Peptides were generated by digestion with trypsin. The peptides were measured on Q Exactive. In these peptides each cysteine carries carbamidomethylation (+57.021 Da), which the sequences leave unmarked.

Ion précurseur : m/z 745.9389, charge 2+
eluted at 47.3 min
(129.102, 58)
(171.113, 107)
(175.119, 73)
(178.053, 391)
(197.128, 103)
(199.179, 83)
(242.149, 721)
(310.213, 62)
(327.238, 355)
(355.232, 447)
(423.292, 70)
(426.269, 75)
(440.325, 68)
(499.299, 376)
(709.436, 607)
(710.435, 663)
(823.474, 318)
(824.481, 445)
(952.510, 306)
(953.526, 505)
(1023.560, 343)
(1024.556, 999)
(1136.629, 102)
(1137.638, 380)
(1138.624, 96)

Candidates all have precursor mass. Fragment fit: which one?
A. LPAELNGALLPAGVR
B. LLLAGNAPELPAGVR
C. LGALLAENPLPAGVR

The peptide is LGALLAENPLPAGVR (C). The number of matched b and y ions is 2 for A, 3 for B and 10 for C.

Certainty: high, 99%
Peak labels: {"b3": 242.149, "y7": 709.436, "b4": 355.232, "y5": 499.299, "a4": 327.238, "y10": 1023.560, "y8": 823.474, "y9": 952.510, "b2": 171.113, "y11": 1136.629, "y1": 175.119}